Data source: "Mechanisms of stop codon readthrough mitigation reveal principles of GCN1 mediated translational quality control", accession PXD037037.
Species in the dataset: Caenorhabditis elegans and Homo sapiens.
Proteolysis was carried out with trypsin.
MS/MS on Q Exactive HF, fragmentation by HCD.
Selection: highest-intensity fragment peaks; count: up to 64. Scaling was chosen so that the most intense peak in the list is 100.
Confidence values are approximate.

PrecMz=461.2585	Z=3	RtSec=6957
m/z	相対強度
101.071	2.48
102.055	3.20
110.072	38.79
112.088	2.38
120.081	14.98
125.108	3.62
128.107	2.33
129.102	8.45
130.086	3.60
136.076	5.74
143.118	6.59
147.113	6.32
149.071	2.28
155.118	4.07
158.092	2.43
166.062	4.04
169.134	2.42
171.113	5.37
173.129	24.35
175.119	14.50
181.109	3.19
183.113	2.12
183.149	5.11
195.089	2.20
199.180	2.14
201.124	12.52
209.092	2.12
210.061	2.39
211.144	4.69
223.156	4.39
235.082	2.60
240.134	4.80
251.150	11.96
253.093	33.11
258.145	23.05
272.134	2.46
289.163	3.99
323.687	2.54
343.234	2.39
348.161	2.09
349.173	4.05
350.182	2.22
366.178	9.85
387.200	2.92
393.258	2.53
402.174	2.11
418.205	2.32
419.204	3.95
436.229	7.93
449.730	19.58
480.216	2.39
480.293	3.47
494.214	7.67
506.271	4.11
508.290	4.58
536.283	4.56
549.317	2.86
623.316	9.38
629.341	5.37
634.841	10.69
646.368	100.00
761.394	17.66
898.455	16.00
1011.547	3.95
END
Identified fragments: y5 at 646.368 | imm. H at 110.072 | internal HD at 253.093 | a2 at 173.129 | b3 at 258.145 | y7²⁺ at 449.730 | y6 at 761.394 | y7 at 898.455 | imm. F at 120.081 | y1 at 175.119 | b2 at 201.124 | internal LH at 251.150 | y11²⁺ at 634.841 | internal LHD at 366.178 | y3 at 436.229 | internal GL-CO at 143.118 | internal GL at 171.113 | y5-NH3 at 629.341 | internal PL-CO at 183.149 | b3-H2O at 240.134 | internal PL at 211.144 | internal LH-CO at 223.156 | y8²⁺ at 506.271 | y2 at 289.163 | y3-NH3 at 419.204 | y8 at 1011.547 | y4 at 549.317 | y5²⁺ at 323.687 | y2-NH3 at 272.134 | y1-NH3 at 158.092 | imm. R-NH3 at 112.088 | b2-H2O at 183.113
Peptide: LSGLLHDPLFNR
ID confidence: 0.99
PTMs: none
Calculated monoisotopic mass: 1380.7514 Da
Mass error: +1.7 ppm
Explained intensity: 78%
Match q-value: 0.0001
From protein: Fatty acyl-CoA reductase (fard-1, Q9TZL9)
Protein positions: 57-68
Organism: Caenorhabditis elegans